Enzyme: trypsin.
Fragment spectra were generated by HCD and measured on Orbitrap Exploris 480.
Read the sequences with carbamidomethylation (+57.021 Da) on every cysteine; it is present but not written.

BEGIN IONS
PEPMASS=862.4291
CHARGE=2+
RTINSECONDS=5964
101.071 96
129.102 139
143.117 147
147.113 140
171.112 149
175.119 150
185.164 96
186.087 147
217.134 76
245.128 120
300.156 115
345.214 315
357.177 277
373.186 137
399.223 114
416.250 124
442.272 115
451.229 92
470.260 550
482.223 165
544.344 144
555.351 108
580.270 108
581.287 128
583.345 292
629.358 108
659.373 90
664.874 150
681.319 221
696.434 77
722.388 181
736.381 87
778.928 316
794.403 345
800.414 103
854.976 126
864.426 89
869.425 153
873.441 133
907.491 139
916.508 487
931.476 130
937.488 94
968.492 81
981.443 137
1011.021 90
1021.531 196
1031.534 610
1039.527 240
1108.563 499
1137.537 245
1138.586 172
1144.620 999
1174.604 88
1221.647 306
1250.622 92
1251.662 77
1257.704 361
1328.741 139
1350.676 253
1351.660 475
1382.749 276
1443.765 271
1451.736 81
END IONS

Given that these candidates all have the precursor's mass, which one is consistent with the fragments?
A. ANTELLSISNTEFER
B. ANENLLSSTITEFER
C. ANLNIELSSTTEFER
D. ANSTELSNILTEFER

D. Matching b and y ions: 5 for A, 6 for B, 5 for C and 11 for D.

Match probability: 0.99
Interpreted peaks: 175.119 y1, 451.229 y3, 580.270 y4, 681.319 y5, 794.403 y6, 907.491 y7, 1021.531 y8, 1108.563 y9, 1221.647 y10, 1451.736 y12, 186.087 b2